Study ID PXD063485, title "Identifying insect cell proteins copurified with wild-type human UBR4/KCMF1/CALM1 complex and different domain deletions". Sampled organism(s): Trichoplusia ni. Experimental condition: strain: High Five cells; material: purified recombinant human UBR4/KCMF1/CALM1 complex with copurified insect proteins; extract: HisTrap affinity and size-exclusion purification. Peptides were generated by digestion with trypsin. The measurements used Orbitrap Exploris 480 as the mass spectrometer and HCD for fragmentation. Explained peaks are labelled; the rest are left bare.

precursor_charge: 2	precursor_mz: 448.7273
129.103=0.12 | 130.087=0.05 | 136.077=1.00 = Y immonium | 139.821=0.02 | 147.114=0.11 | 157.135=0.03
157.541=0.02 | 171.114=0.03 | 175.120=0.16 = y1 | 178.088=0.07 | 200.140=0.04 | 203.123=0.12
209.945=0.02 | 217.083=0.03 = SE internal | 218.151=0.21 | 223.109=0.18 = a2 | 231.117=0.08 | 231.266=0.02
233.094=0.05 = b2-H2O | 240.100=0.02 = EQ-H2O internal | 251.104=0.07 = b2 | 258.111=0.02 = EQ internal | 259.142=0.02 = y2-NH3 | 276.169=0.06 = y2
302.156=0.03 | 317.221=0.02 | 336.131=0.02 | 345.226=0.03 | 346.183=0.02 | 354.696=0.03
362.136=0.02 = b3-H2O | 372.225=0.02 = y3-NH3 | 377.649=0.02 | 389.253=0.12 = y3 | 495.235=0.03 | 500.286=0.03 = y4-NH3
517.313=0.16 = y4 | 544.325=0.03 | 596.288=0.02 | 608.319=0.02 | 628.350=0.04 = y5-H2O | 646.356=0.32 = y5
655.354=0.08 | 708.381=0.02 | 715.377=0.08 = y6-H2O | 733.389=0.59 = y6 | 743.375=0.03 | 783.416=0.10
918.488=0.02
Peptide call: YSEQLTR
Est. probability: 99%
Other possibilities: -
Modified residues: none; Mass error: +0.1 ppm; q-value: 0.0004; From protein: DNA replication licensing factor MCM7 (LOC113492876, A0A7E5VDN0); Position in protein: 33-39; Observed mass: 895.440 Da